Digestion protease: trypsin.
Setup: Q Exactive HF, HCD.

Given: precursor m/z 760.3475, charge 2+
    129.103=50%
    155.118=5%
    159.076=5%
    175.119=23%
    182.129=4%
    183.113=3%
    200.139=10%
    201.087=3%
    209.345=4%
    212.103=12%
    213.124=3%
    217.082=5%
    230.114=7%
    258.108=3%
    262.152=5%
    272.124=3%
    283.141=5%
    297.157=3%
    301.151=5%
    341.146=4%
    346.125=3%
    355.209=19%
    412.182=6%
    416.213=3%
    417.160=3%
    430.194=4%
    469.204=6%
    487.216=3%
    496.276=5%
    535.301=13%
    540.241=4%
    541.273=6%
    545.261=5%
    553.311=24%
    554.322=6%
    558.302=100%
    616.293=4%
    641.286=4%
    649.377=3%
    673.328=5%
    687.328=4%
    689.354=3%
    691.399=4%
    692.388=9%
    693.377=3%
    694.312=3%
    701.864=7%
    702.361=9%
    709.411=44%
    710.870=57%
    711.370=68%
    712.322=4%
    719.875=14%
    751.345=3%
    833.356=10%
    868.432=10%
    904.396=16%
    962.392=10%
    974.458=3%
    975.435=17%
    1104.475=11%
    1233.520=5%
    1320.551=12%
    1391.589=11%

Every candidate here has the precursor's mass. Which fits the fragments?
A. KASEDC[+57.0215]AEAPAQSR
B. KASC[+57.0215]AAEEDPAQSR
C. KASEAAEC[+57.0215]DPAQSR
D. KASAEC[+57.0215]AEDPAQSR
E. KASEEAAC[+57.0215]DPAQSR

KASEEAAC[+57.0215]DPAQSR (E). Match counts for b and y ions: 10 for A, 9 for B, 13 for C, 9 for D and 17 for E.

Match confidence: 99%
Peaks accounted for: 175.12 (y1), 182.13 (b2-H2O), 183.11 (b2-NH3), 200.14 (b2), 262.15 (y2), 272.12 (int EAA), 297.16 (int PAQ), 346.13 (int SEE), 412.18 (int DPAQ), 416.21 (b4), 417.16 (int ASEE), 541.27 (y5-NH3), 545.26 (b5), 558.30 (y5), 616.29 (b6), 673.33 (y6), 687.33 (b7), 751.35 (p-H2O²⁺), 833.36 (y7), 904.40 (y8), 962.39 (b9), 975.44 (y9), 1104.48 (y10), 1233.52 (y11), 1320.55 (y12), 1391.59 (y13)